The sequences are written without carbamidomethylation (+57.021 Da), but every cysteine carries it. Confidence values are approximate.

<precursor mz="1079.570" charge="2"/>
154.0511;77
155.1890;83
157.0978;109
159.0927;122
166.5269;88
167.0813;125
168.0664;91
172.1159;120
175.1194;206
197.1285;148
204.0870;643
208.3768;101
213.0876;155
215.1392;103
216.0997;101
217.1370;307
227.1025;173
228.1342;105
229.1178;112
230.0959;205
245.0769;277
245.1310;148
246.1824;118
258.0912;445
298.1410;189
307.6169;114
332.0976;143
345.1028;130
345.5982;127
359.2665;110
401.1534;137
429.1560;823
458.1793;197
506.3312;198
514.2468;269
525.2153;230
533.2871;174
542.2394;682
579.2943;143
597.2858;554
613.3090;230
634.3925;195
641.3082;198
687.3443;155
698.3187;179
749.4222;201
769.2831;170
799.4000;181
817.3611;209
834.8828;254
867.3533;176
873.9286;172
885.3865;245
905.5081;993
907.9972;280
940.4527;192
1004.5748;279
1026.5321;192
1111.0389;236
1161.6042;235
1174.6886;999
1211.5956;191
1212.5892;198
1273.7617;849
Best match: EDVPCGNIVGLVGVDQFLVK
Chance of being right: 0.99
Formula: C96H156N24O30S
Protein's organism: Homo sapiens
Observed mass: 2157.125 Da
Annotated peaks:
154.0511;77 <?>
155.1890;83 <?>
157.0978;109 <?>
159.0927;122 <?>
166.5269;88 <?>
167.0813;125 <?>
168.0664;91 <?>
172.1159;120 <?>
175.1194;206 <?>
197.1285;148 <?>
204.0870;643 <?>
208.3768;101 <?>
213.0876;155 <?>
215.1392;103 <?>
216.0997;101 <?>
217.1370;307 <?>
227.1025;173 <?>
228.1342;105 <?>
229.1178;112 <?>
230.0959;205 <?>
245.0769;277 <b2>
245.1310;148 <?>
246.1824;118 <y2>
258.0912;445 <?>
298.1410;189 <?>
307.6169;114 <?>
332.0976;143 <?>
345.1028;130 <?>
345.5982;127 <?>
359.2665;110 <y3>
401.1534;137 <?>
429.1560;823 <internal PCGN>
458.1793;197 <?>
506.3312;198 <y4>
514.2468;269 <?>
525.2153;230 <?>
533.2871;174 <?>
542.2394;682 <internal PCGNI>
579.2943;143 <?>
597.2858;554 <?>
613.3090;230 <?>
634.3925;195 <y5>
641.3082;198 <internal PCGNIV>
687.3443;155 <?>
698.3187;179 <?>
749.4222;201 <y6>
769.2831;170 <?>
799.4000;181 <?>
817.3611;209 <?>
834.8828;254 <?>
867.3533;176 <?>
873.9286;172 <?>
885.3865;245 <b8>
905.5081;993 <y8>
907.9972;280 <y17++>
940.4527;192 <?>
1004.5748;279 <y9>
1026.5321;192 <?>
1111.0389;236 <?>
1161.6042;235 <?>
1174.6886;999 <y11>
1211.5956;191 <?>
1212.5892;198 <?>
1273.7617;849 <y12>

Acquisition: Source species: Homo sapiens. Recorded for this sample: material: colon mucosa biopsy (sigmoid); clinical group: ulcerative colitis (non-inflamed tissue); method: nanoLC C18, Q Exactive Plus, positive DDA, label-free. Fragmentation by HCD.